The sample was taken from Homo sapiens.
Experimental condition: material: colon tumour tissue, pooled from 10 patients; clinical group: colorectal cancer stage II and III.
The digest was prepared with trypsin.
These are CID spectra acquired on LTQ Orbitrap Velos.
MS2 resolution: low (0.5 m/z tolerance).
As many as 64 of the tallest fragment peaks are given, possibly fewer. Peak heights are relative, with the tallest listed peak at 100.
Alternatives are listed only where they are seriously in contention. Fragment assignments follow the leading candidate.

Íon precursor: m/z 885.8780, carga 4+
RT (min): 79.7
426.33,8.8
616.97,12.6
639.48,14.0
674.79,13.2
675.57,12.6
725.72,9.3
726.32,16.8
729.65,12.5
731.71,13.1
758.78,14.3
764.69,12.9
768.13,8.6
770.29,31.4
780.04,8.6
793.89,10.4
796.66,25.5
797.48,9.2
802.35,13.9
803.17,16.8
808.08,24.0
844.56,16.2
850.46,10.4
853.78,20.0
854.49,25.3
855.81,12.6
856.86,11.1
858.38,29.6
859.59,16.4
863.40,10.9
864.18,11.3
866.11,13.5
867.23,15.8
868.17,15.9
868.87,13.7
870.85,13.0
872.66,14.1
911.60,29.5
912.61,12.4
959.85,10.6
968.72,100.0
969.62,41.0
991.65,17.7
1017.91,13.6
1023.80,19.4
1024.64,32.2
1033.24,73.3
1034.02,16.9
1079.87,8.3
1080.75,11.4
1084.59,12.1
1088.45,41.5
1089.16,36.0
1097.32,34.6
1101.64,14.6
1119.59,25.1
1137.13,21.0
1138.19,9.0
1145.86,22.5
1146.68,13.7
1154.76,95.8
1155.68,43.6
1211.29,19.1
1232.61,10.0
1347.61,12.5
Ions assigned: 639.48 y11++, 853.78 y15++, 911.60 y16++, 968.72 y17++, 1033.24 y18++, 1154.76 y20++, 770.29 y20+++, 1119.59 b9, 1232.61 b10, 616.97 b10++, 1347.61 b11, 1024.64 y18-H2O++, 858.38 b7-H2O, 674.79 y12++ or b11++, 1097.32 y19++ or b18++
Candidate: EDNLKEFDQLDQEN(+0.98)DDGWAGAHEEVDYTEK
Match confidence: 60%
Next best: EDNLKEFDQLDQ(+0.98)ENDDGWAGAHEEVDYTEK [20%]; EDNLKEFDQLDQENDDGWAGAHEEVDYTEK via the M+1 peak [5%]
Taxon: Homo sapiens | Observed mass: 3539.483 Da